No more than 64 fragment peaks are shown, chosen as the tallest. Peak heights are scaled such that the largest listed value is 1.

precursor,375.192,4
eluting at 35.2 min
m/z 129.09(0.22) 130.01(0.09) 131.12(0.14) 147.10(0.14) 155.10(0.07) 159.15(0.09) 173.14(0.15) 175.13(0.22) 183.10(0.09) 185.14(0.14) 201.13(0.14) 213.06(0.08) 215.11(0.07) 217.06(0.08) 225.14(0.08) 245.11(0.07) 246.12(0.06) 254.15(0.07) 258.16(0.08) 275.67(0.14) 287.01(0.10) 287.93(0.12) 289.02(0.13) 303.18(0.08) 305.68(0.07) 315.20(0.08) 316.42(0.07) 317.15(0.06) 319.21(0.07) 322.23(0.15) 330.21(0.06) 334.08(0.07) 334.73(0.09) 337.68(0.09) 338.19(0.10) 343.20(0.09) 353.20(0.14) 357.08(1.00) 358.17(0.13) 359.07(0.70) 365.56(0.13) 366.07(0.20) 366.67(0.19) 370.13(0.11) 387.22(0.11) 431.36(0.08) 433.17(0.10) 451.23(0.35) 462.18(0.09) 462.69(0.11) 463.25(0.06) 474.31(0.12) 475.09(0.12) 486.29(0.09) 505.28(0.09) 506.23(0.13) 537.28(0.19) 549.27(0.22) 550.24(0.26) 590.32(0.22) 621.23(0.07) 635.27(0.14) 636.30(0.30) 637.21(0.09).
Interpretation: EQEYQAFLARSR [likely]
Measured neutral mass: 1496.739 Da
Identified fragments:
m/z 129.09(0.22)[?] 130.01(0.09)[?] 131.12(0.14)[?] 147.10(0.14)[?] 155.10(0.07)[?] 159.15(0.09)[?] 173.14(0.15)[?] 175.13(0.22)[y(1)] 183.10(0.09)[?] 185.14(0.14)[?] 201.13(0.14)[?] 213.06(0.08)[?] 215.11(0.07)[?] 217.06(0.08)[?] 225.14(0.08)[?] 245.11(0.07)[?] 246.12(0.06)[?] 254.15(0.07)[?] 258.16(0.08)[b(2)] 275.67(0.14)[?] 287.01(0.10)[?] 287.93(0.12)[?] 289.02(0.13)[?] 303.18(0.08)[?] 305.68(0.07)[?] 315.20(0.08)[?] 316.42(0.07)[?] 317.15(0.06)[?] 319.21(0.07)[?] 322.23(0.15)[?] 330.21(0.06)[?] 334.08(0.07)[?] 334.73(0.09)[?] 337.68(0.09)[?] 338.19(0.10)[?] 343.20(0.09)[?] 353.20(0.14)[?] 357.08(1.00)[?] 358.17(0.13)[?] 359.07(0.70)[a(3)] 365.56(0.13)[?] 366.07(0.20)[?] 366.67(0.19)[?] 370.13(0.11)[b(3)-NH3] 387.22(0.11)[b(3)] 431.36(0.08)[?] 433.17(0.10)[?] 451.23(0.35)[?] 462.18(0.09)[?] 462.69(0.11)[?] 463.25(0.06)[?] 474.31(0.12)[?] 475.09(0.12)[?] 486.29(0.09)[?] 505.28(0.09)[b(8)++] 506.23(0.13)[?] 537.28(0.19)[?] 549.27(0.22)[?] 550.24(0.26)[b(4)] 590.32(0.22)[?] 621.23(0.07)[?] 635.27(0.14)[?] 636.30(0.30)[?] 637.21(0.09)[?].

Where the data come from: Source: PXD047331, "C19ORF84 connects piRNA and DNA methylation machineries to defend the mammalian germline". Sample organism: Mus musculus. Protease used: trypsin. Instrument: Orbitrap Fusion Lumos (fragmentation by HCD). Fragment tolerance: 0.5 m/z.